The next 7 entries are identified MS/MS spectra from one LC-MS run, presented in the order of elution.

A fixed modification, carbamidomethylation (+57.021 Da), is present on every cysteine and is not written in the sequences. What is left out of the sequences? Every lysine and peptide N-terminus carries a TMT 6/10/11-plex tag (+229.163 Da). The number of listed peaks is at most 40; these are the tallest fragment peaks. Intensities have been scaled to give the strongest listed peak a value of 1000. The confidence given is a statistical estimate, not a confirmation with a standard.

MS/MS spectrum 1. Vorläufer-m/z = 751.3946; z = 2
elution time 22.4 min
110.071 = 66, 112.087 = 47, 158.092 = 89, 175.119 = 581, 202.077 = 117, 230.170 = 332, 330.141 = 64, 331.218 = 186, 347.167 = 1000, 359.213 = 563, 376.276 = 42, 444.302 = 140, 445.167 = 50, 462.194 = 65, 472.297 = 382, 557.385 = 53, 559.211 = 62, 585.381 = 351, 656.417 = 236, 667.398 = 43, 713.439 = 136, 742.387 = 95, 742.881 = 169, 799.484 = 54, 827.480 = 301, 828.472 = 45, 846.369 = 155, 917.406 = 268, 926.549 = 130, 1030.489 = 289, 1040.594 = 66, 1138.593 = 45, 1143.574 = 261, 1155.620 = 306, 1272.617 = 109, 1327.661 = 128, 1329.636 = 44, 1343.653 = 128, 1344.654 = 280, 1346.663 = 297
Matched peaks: 175.12: y1 +R; 347.17: y3 +GD; 462.19: y4 +D; 846.37: y8; 917.41: y9 +A; 1030.49: y10 +L; 1143.57: y11 +I; 359.21: b1 +E; 472.30: b2 +I; 585.38: b3 +L; 656.42: b4 +A; 713.44: b5 +G; 827.48: b6 +N; 926.55: b7 +V; 1040.59: b8 +N; 1155.62: b9 +D; 1327.66: b11 +GD; 158.09: y1-NH3; 330.14: y3-NH3; 445.17: y4-NH3; 559.21: y5-NH3; 1138.59: b9-NH3; 331.22: a1; 444.30: a2; 557.39: a3; 799.48: a6; 742.39: p-H2O 2+; 742.88: p-NH3 2+; 112.09: imm R-NH3; 230.17: tag ion
Candidates:
#1 EILAGNVNDGDR | 99%
Modifications: only the fixed ones; Elemental formula: C59[13C]4H105N18[15N]O23; Share of listed intensity explained: 85%; Protein: Chaperone protein ClpB (clpB, A0A0N0ZT06); Protein positions: 835-846; Stretches of unproven order: G10-D11

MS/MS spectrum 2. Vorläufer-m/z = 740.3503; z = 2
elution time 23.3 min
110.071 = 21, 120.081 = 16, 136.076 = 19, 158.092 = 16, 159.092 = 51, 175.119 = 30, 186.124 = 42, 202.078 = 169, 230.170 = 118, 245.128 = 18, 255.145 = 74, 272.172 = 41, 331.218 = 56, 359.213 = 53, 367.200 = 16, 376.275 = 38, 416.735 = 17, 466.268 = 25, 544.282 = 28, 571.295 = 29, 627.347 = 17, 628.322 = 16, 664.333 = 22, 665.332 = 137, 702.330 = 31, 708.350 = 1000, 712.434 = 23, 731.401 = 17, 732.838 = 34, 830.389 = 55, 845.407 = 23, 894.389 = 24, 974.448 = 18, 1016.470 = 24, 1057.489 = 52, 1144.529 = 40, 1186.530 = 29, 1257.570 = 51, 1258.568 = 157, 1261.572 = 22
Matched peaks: 175.12: y1 +R; 272.17: y2 +P; 845.41: y6; 974.45: y7 +E; 359.21: b1 +E; 894.39: b5; 158.09: y1-NH3; 255.15: y2-NH3; 1057.49: y8-CH4SO; 571.30: b3-CH4SO; 702.33: b4-CH4SO; 830.39: b5-CH4SO; 1016.47: b6-CH4SO; 1144.53: b7-CH4SO; 331.22: a1; 708.35: p-CH4SO 2+; 159.09: imm W; 230.17: tag ion
Candidates:
#1 EM[Oxidation]EMQWQPR | 90%
Modifications: oxidation on M2; Elemental formula: C60[13C]4H99N16[15N]O19S2; Share of listed intensity explained: 65%; Protein: TonB-dependent receptor (EU348_09535, A0A411DM21); Protein positions: 812-820; Stretches of unproven order: M4-Q5, W6-Q7

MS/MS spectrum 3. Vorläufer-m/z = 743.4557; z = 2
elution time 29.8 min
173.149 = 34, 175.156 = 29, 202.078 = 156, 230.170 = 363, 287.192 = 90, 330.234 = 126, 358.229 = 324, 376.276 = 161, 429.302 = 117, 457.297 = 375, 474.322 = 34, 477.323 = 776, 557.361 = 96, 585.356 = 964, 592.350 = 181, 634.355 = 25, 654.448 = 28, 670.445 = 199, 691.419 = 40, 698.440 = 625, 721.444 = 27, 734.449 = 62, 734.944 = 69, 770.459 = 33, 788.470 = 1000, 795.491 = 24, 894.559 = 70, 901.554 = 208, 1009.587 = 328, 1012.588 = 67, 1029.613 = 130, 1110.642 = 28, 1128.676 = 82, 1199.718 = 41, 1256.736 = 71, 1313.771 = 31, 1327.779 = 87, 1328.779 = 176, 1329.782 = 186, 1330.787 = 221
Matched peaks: 376.28: y1 +K; 477.32: y2 +T; 592.35: y3 +D; 691.42: y4 +V; 788.47: y5 +P; 901.55: y6 +L; 1029.61: y7 +Q; 1128.68: y8 +V; 1199.72: y9 +A; 287.19: b1 +G; 358.23: b2 +A; 457.30: b3 +V; 585.36: b4 +Q; 698.44: b5 +L; 795.49: b6 +P; 894.56: b7 +V; 1009.59: b8 +D; 1110.64: b9 +T; 770.46: y5-H2O; 1012.59: y7-NH3; 330.23: a2; 429.30: a3; 557.36: a4; 670.45: a5; 734.45: p-H2O 2+; 734.94: p-NH3 2+; 230.17: tag ion
Candidates:
#1 GAVQLPVDTK | 99%
Modifications: only the fixed ones; Elemental formula: C61[13C]8H118N14[15N]2O19; Share of listed intensity explained: 86%; Stretches of unproven order: none

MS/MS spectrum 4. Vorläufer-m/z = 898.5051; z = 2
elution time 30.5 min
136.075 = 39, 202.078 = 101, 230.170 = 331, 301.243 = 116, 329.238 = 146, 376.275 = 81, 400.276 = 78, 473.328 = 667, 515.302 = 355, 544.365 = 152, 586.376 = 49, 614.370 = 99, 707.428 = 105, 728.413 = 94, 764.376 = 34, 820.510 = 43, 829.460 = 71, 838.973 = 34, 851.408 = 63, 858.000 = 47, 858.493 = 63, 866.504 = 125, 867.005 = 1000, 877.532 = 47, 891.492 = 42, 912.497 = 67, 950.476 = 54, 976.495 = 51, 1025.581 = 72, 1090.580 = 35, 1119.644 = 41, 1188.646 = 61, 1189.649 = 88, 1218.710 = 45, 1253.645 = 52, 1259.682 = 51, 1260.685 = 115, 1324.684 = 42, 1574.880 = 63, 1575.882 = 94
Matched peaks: 376.28: y1 +K; 473.33: y2 +P; 544.37: y3 +A; 707.43: y4 +Y; 820.51: y5 +I; 329.24: b1 +V; 400.28: b2 +A; 515.30: b3 +D; 614.37: b4 +V; 728.41: b5 +N; 829.46: b6 +T; 976.50: b7 +M[Oxidation]; 912.50: b7-CH4SO; 1025.58: b8-CH4SO; 1188.65: b9-CH4SO; 1259.68: b10-CH4SO; 301.24: a1; 586.38: a4; 866.50: p-CH4SO 2+; 136.08: imm Y; 230.17: tag ion; 1189.65: b9-CH4SO iso1
Candidates:
#1 VADVNTM[Oxidation]IYAPK | 99%
Modifications: oxidation on M7; Elemental formula: C75[13C]8H136N16[15N]2O23S; Share of listed intensity explained: 60%; Stretches of unproven order: none

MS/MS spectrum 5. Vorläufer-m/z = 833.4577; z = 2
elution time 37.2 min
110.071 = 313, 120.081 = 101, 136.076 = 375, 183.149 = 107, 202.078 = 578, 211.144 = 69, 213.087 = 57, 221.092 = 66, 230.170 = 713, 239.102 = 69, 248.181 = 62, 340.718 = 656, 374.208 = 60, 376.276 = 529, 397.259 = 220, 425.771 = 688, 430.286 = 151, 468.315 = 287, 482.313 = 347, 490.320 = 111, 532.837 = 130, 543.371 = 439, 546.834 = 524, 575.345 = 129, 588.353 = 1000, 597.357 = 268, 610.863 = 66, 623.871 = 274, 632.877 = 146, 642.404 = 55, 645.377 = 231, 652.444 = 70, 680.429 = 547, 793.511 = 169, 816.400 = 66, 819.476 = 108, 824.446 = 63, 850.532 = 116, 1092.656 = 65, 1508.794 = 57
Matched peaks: 376.28: y1 +K; 824.45: y5; 642.40: b4; 120.08: imm F; 230.17: tag ion
Candidates:
#1 ALVEAEGDFEK | 90%
Modifications: only the fixed ones; Elemental formula: C69[13C]8H122N14[15N]2O24; Share of listed intensity explained: 14%; Stretches of unproven order: A1-E4, A5-E6, G7-E10

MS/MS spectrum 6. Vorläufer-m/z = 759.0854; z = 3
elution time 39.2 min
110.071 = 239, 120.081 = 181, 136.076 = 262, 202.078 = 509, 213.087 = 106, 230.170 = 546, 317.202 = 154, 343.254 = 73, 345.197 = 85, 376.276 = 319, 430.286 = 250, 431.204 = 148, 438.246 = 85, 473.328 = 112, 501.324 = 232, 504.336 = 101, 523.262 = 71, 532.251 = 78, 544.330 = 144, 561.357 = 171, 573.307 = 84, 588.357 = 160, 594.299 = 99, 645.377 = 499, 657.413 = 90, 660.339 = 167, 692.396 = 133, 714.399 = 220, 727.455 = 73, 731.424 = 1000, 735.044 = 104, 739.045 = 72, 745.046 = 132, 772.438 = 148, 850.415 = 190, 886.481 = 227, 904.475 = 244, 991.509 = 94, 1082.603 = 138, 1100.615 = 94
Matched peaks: 376.28: y1 +K; 504.34: y3 +GA; 561.36: y4 +G; 692.40: y5 +M; 904.48: y7 +PD; 991.51: y8 +S; 317.20: b1 +S; 430.29: b2 +L; 544.33: b3 +N; 657.41: b4 +L; 772.44: b5 +D; 886.48: b6 +N; 1100.62: b8 +LT; 523.26: y9-NH3 2+; 1082.60: b8-H2O; 230.17: tag ion
Candidates:
#1 SLNLDNLTIASPDMGGAK | 99%
Modifications: only the fixed ones; Elemental formula: C92[13C]8H169N23[15N]2O32S; Share of listed intensity explained: 37%; Stretches of unproven order: L7-T8, I9-A10, P12-D13, G16-A17

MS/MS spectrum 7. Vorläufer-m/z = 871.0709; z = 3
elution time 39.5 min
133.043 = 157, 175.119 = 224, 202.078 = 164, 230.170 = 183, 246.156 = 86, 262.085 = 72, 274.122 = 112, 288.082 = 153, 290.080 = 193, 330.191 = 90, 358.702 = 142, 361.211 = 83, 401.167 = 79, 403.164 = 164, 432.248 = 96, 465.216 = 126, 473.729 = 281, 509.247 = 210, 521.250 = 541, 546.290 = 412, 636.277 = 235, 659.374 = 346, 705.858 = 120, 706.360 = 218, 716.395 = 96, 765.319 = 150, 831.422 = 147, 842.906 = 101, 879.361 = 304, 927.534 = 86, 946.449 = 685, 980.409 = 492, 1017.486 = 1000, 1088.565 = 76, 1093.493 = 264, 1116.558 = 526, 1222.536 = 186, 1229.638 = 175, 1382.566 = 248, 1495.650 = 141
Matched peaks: 175.12: y1 +R; 246.16: y2 +A; 521.25: y5 +GSM; 636.28: y6 +D; 765.32: y7 +E; 879.36: y8 +N; 980.41: y9 +T; 1093.49: y10 +L; 1222.54: y11 +E; 1382.57: y12 +C; 1495.65: y13 +L; 361.21: b1 +M; 432.25: b2 +A; 546.29: b3 +N; 659.37: b4 +L; 716.40: b5 +G; 831.42: b6 +D; 946.45: b7 +D; 1017.49: b8 +A; 1116.56: b9 +V; 1229.64: b10 +L; 1088.57: a9; 262.09: int. CE-CO; 274.12: int. LC; 288.08: int. GDD; 290.08: int. CE; 401.17: int. LGDD; 403.16: int. LCE; 133.04: imm C(cam); 230.17: tag ion
Candidates:
#1 MANLGDDAVLCELTNEDGSMAR | 99%
Modifications: only the fixed ones; Elemental formula: C102[13C]4H176N29[15N]O40S3; Share of listed intensity explained: 83%; Protein: 3,4-dihydroxy-2-butanone 4-phosphate synthase (ribB, A0A1Z3W4Q5); Protein positions: 163-184; Stretches of unproven order: G18-M20

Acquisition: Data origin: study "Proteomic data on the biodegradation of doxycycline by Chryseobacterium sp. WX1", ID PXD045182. Taxonomy: Chryseobacterium sp. P567. Recorded for this sample: strain: WX1; material: cells; time: 24 h; medium: doxycycline degradation medium. Proteins were cut into peptides with trypsin. Mass spectrometer: Orbitrap Exploris 480. Fragmentation method: HCD.